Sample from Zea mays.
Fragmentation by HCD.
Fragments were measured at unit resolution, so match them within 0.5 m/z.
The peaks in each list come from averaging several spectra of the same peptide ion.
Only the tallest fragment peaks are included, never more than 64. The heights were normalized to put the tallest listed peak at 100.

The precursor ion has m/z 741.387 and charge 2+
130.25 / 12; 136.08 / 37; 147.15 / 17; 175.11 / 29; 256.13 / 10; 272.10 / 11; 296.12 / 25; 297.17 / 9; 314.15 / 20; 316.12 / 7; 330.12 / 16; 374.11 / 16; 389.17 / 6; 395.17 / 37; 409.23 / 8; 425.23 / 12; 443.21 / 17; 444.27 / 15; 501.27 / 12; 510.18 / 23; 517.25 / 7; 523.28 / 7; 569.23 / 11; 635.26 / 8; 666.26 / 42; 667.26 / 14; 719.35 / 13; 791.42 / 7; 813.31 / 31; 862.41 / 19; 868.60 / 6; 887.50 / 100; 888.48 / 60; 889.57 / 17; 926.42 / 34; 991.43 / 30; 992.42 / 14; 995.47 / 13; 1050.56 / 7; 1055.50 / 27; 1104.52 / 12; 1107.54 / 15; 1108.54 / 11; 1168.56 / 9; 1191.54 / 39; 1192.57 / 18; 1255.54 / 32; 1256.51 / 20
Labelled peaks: 175.11: y1; 395.17: y3; 510.18: y4; 666.26: y6; 813.31: y7; 926.42: y8; 1055.50: y9; 1168.56: y10; 1255.54: y11; 314.15: b3; 296.12: b3-H2O; 409.23: b4-H2O; 136.08: Y immonium; 667.26: y6 isotope; 1256.51: y11 isotope
Matches:
1) ILSLELM[Oxidation]GVDYGR 0.99
Modifications: oxidation on M7
Elemental formula: C65H108N16O21S
Calculated monoisotopic mass: 1480.7596 Da
Explained intensity: 40%
Bonds covered: 9 of 12